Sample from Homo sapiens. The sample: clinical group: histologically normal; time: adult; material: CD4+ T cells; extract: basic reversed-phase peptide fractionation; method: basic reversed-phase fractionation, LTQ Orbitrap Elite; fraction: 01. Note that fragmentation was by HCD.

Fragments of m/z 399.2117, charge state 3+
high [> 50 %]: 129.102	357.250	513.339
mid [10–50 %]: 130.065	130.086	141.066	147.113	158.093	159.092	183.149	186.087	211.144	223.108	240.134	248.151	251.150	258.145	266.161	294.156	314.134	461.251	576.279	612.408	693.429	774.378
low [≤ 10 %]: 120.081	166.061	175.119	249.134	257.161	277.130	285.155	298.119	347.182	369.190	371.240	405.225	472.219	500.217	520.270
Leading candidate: [+43.0058]-LHKPTDWQK
Posterior probability: 0.99
Alternative assignments: none close
Mods: carbamylation on the N-terminus
Chemical formula: C54H82N16O15
Precursor mass error: -1.1 ppm
Share of listed intensity explained: 47%
Observed mass: 1194.613 Da
Explained peaks: 147.113 -> y1; 461.251 -> y3; 576.279 -> y4; 774.378 -> y6; 520.270 -> y8²⁺; 347.182 -> y8³⁺; 294.156 -> b2; 130.086 -> y1-NH3; 257.161 -> y2-H2O; 258.145 -> y2-NH3; 405.225 -> b3-NH3; 251.150 -> b4-H2O²⁺; 129.102 -> a1; 266.161 -> a2; 314.134 -> internal PTD; 500.217 -> internal PTDW; 159.092 -> imm. W